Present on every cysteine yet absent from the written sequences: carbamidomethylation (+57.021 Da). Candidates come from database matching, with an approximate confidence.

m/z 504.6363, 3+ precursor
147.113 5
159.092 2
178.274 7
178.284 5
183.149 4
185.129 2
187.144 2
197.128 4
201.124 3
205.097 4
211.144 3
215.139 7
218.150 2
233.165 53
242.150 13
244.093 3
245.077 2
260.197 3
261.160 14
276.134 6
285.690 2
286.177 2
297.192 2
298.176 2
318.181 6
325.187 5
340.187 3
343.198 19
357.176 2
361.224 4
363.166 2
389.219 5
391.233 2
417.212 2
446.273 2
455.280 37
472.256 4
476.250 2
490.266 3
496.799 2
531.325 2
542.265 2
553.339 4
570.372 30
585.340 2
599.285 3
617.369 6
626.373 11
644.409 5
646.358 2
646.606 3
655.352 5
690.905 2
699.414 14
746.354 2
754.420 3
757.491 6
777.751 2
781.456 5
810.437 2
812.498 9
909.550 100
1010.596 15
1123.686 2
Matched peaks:
mz,ion
147.113,y1
570.372,y5
285.690,y5++
699.414,y6
812.498,y7
909.550,y8
455.280,y8++
1010.596,y9
1123.686,y10
626.373,y12++
261.160,b2
318.181,b3
389.219,b4
446.273,y8-H2O++
496.799,y9-H2O++
617.369,y12-H2O++
690.905,y13-H2O++
585.340,b6-H2O
233.165,a2
361.224,a4
183.149,internal-PL-CO
185.129,internal-AL
187.144,internal-LT-CO
197.128,internal-LT-H2O
205.097,internal-FG
211.144,internal-PL
215.139,internal-LT
242.150,internal-GAL
276.134,internal-FGA
286.177,internal-ALT
340.187,internal-PLE
343.198,internal-GALT
Candidates:
1. LFGALTPLEPRLGK [99%]
Modified residues: none
Chemical formula: C71H118N18O18
Calculated monoisotopic mass: 1510.8871 Da
Explained intensity: 80%
Backbone bonds with an ion: 9 of 13
Residues the ladder does not order: L1-F2, P10-G13

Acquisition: Organisms in this study: Homo sapiens and Mus musculus. The protease used was trypsin. Instrument: Orbitrap Fusion Lumos (fragmentation by HCD).